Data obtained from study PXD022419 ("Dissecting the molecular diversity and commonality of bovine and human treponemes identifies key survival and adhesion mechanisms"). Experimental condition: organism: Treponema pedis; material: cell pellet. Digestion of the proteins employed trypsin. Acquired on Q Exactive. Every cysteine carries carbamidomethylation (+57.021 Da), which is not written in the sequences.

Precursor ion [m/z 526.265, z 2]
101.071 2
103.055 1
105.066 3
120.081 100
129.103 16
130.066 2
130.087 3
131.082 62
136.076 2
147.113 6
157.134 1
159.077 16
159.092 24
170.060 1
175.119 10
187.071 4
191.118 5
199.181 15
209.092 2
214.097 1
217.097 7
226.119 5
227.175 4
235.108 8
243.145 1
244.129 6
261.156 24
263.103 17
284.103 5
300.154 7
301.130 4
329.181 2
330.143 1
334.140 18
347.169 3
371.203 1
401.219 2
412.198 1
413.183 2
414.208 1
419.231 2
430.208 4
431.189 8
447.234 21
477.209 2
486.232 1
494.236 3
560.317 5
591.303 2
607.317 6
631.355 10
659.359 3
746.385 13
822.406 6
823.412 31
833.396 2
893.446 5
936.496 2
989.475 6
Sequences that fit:
1. SAFDALWNK | confident, 99%
Modifications: none | Chemical formula: C49H70N12O14 | Matched intensity: 72% | Protein match: Signal peptide peptidase SppA (sppA, S5ZZ90) | Residues whose order the peaks leave open: S1-A2
Peaks accounted for: imm(F) = 120.08, y1-H2O = 129.10, y1-NH3 = 130.09, a2 = 131.08, y1 = 147.11, b2 = 159.08, imm(W) = 159.09, internal DA = 187.07, internal FD-CO = 235.11, y2-H2O = 243.15, y2-NH3 = 244.13, y2 = 261.16, internal FD = 263.10, internal DAL = 300.15, internal WN = 301.13, internal AFD = 334.14, y3-NH3 = 430.21, y3 = 447.23, internal DALW = 486.23, y4 = 560.32, y5 = 631.36, y6 = 746.39, y7 = 893.45
Likely interfering peptide: LLSQLFGDR, charge 2, m/z 524.79; its peaks: y1 = 175.12, b2 = 227.18, y3 = 347.17, y4 = 494.24, y5 = 607.32, y7 = 822.41